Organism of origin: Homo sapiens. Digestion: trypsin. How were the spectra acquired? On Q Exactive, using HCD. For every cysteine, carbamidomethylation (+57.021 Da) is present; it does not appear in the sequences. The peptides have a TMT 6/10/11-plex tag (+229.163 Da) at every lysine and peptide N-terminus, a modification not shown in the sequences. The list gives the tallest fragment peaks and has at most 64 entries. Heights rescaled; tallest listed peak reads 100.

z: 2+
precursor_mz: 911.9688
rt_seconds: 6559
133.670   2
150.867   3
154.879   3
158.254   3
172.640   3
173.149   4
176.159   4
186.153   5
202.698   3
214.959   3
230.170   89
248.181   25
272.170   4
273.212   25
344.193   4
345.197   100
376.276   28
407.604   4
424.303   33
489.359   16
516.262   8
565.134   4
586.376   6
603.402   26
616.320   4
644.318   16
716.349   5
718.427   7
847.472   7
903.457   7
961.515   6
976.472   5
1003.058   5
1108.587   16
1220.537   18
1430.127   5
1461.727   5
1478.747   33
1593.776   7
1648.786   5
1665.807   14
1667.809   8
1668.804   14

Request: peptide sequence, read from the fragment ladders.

Precursor m/z = 911.9688, charge = 2+, neutral mass = 1821.923 Da.

y fragments, read from the C-terminus, starting with one water and one proton (19.018):
y1 376.276: +357.258 = K(+229.16)
y2 489.359: +113.083 = L/I
y3 603.402: +114.043 = N
y4 718.427: +115.025 = D
y5 847.472: +129.045 = E
y6 961.515: +114.043 = N
y7 1108.587: +147.072 = F
y? 1478.747: +370.160 = a gap, not read here
Whole peptide (MH+) minus the last y ion: 344.18 = possibly D, after taking off the terminal +229.16

Start at 1.007 (a proton) and follow the b series from the N-terminus:
b1 345.197: +344.190 = possibly D, after taking off the terminal +229.16
b3 516.262: +171.065 = tentatively G + N, order unknown
b4 644.318: +128.056 = Q
b? 976.472: +332.154 = a gap, not read here
b? 1220.537: +244.065 = tentatively D + E, order unknown
MH+ minus water minus the last b ion: 584.38 = a gap, not read here

Joining the ladders at b 644.318 and y 1108.587: 71.03 = A

These steps get as far as <344.190><171.065>QAFNEDNLK, leaving the gaps open. L stands for leucine or isoleucine, which have the same mass.

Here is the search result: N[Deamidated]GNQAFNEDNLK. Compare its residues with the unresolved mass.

Gap 344.190 -> [TMT6plex]-N[Deamidated] (344.190)
Gap 171.065 -> GN (171.064)
The peptide's calculated mass is 1821.926 Da.

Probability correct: 0.99
Matched peaks: whole tag = 230.170, b(1) = 345.197, y(1) = 376.276, y(2) = 489.359, b(3) = 516.262, y(3)-17 = 586.376, y(3) = 603.402, a(4) = 616.320, b(4) = 644.318, y(4) = 718.427, y(5) = 847.472, p-17^2 = 903.457, y(6) = 961.515, b(7) = 976.472, y(7) = 1108.587, b(9) = 1220.537, y(11)-17 = 1461.727, y(11) = 1478.747